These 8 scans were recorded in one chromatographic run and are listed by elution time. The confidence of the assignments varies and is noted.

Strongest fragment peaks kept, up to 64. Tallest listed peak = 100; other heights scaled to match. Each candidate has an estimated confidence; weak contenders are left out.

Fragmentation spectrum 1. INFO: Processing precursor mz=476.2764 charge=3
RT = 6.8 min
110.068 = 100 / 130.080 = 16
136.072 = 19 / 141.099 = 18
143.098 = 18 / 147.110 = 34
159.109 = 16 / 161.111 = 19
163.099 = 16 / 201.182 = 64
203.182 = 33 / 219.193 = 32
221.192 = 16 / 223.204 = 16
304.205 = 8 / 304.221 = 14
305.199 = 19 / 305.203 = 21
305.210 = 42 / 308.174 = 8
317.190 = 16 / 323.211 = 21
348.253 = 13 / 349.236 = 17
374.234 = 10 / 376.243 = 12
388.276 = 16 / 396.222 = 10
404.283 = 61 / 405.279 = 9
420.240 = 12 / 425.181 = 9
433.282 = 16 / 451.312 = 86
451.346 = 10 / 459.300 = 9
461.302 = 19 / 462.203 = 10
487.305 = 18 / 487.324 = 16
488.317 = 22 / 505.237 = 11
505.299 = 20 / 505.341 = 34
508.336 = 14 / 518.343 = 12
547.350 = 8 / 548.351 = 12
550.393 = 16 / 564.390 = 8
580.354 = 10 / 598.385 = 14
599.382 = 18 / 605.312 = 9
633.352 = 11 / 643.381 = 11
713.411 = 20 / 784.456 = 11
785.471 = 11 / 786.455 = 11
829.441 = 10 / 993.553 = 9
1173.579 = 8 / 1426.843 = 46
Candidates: unknown

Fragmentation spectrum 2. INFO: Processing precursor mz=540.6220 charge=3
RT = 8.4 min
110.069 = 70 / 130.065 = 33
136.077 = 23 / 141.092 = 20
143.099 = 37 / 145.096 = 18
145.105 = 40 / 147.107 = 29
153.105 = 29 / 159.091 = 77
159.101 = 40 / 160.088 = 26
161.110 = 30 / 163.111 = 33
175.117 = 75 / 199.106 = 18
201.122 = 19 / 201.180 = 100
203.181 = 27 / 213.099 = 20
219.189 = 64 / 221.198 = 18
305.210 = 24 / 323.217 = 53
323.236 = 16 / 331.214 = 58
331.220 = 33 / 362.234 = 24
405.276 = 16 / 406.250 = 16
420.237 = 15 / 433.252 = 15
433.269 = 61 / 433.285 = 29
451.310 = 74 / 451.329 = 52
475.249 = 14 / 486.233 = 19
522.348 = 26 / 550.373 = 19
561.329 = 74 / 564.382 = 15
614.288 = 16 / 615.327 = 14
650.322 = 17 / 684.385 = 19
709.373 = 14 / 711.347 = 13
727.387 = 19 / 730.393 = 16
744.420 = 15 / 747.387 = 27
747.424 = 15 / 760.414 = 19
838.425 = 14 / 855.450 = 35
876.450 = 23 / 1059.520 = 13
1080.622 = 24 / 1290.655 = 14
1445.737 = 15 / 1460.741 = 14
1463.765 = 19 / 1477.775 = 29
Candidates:
1. (itraq8)-QQWELQGDRR (more likely than not, 70%)
Matched peaks: {"y1+": 175.117, "y2+": 331.220, "y8+": 1059.520, "b1+": 433.269, "b2+": 561.329, "b4+": 876.450, "b9+": 1445.737, "y4-NH3+": 486.233, "y6-NH3+": 727.387, "y7-H2O+": 855.450, "a1+": 405.276, "W immonium": 159.091, "cleaved tag": 305.210}

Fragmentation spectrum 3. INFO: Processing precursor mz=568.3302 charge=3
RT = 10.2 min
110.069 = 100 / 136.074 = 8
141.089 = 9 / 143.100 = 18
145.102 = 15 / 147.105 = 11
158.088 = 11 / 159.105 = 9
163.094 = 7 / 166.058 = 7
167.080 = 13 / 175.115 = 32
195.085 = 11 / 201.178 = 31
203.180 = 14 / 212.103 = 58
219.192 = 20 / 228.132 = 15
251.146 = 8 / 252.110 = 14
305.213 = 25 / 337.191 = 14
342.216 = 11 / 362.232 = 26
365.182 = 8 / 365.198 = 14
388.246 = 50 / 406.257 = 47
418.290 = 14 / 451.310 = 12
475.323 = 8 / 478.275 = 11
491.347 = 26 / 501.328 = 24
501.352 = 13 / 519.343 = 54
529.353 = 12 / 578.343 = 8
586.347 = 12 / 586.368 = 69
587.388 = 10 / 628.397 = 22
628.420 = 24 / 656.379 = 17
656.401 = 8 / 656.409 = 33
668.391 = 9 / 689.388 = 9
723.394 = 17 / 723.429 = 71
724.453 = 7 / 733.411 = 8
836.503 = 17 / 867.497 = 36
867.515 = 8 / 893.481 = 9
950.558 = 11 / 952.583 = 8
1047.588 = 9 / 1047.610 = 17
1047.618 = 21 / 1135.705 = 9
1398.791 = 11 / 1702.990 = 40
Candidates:
1. (itraq8)-TLHPNIHGGILAR (highly likely, 90%)
Matched peaks: {"y5+": 529.353, "y6+": 586.368, "y7+": 723.429, "y8+": 836.503, "y9+": 950.558, "y10+": 1047.610, "b1+": 406.257, "b2+": 519.343, "b3+": 656.401, "b5+": 867.497, "y3-NH3+": 342.216, "b2-H2O+": 501.328, "a2+": 491.347, "a3+": 628.397, "parent+": 1702.990, "int. PN": 212.103, "int. NI": 228.132, "int. HGG": 252.110, "H immonium": 110.069, "cleaved tag": 305.213}

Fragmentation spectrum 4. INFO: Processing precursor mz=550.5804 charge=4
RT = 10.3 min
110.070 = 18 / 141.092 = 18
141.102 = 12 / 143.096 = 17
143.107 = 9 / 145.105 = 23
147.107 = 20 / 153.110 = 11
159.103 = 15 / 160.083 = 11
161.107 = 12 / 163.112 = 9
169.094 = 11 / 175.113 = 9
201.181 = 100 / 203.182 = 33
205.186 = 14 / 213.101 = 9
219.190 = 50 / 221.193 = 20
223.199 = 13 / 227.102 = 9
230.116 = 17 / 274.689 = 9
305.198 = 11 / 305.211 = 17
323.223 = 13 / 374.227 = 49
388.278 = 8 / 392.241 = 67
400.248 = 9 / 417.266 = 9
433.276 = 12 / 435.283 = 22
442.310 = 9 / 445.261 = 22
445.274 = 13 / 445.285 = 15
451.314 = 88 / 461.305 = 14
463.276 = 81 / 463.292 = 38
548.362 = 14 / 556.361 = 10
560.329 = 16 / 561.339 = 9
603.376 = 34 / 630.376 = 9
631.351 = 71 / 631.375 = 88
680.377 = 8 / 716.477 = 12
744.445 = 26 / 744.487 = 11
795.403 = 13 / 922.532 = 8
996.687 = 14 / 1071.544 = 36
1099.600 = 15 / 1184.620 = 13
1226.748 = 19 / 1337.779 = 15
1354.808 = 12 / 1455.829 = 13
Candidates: unidentified

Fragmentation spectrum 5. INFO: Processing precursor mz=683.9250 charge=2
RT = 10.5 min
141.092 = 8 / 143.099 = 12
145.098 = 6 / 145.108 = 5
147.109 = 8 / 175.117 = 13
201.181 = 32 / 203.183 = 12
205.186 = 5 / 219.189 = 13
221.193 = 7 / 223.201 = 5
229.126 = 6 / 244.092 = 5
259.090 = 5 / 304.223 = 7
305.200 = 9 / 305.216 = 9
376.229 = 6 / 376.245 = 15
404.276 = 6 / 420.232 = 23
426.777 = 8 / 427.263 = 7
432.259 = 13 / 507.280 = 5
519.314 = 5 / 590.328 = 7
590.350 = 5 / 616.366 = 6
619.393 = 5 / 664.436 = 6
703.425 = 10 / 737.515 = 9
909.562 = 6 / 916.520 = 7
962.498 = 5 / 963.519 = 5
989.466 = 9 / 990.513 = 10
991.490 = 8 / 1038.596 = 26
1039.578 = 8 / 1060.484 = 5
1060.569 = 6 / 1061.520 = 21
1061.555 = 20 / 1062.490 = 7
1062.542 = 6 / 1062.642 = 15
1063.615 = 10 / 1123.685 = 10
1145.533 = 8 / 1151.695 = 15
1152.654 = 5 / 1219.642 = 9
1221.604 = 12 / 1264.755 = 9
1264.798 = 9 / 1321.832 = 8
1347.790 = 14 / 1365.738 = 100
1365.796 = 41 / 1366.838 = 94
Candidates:
1. (itraq8)-DVALVNK(itraq8) (about even, 40%)
Matched peaks: {"y3+": 664.436, "b2+": 519.314, "b3+": 590.350, "b4+": 703.425, "cleaved tag": 305.216}

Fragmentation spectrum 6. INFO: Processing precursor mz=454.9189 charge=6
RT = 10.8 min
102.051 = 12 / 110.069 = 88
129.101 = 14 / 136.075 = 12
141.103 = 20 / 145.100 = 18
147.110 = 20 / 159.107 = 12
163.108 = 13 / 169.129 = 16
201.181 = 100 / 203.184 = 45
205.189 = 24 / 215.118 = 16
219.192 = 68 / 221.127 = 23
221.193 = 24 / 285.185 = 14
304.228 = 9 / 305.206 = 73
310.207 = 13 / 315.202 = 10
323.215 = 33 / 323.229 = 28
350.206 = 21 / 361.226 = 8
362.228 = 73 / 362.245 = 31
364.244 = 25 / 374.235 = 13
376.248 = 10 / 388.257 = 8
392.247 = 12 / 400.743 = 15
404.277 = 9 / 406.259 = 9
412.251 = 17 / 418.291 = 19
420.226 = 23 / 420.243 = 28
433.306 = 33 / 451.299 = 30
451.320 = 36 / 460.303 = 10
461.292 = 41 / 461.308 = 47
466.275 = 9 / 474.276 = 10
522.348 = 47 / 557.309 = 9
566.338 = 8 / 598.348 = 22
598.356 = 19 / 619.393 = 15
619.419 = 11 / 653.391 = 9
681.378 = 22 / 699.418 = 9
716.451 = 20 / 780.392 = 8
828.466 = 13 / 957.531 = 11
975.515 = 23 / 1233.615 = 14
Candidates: unknown

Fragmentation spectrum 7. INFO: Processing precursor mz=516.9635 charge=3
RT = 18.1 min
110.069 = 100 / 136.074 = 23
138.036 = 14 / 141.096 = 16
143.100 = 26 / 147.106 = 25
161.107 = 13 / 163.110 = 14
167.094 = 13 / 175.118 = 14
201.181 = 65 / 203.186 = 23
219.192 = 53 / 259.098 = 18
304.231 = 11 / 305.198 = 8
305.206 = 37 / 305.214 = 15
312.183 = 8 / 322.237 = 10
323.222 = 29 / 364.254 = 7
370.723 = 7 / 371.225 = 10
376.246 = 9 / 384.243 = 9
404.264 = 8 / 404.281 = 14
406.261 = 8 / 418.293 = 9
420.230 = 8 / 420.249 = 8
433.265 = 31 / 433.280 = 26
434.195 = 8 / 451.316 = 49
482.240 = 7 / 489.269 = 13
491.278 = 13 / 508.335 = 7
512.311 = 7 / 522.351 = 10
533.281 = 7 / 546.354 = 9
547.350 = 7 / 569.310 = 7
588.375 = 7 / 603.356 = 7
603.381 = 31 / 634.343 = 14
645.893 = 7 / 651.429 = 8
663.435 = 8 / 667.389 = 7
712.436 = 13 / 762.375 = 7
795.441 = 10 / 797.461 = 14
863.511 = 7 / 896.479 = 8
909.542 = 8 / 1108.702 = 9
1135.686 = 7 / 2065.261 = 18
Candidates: not identified

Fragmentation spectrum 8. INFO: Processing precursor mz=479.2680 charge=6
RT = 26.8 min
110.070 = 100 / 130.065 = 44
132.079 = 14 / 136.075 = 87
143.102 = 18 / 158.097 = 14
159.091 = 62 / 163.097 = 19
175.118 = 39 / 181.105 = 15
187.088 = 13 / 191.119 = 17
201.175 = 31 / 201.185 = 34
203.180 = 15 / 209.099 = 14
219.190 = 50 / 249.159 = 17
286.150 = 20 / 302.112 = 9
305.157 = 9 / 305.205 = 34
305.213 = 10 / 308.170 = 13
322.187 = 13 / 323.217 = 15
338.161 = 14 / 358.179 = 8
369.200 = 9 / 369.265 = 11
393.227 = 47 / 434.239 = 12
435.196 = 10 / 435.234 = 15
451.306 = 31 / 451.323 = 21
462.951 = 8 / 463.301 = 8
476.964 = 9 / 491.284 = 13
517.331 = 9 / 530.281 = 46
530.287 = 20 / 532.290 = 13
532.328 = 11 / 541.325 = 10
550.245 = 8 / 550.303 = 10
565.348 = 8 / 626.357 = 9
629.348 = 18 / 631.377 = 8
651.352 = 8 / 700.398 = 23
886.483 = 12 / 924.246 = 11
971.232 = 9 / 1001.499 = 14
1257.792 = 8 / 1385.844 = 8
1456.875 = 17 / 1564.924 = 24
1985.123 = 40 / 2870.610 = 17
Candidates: no reliable match

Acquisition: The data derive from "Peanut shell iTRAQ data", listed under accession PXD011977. The sample was sourced from Arachis hypogaea. Conditions of this sample: run type: fraction series; material: shell; extract: high-pH reversed-phase peptide fraction; itraq channels: mixed treatment conditions. Protein digestion was performed with trypsin. Instrument = TripleTOF 5600.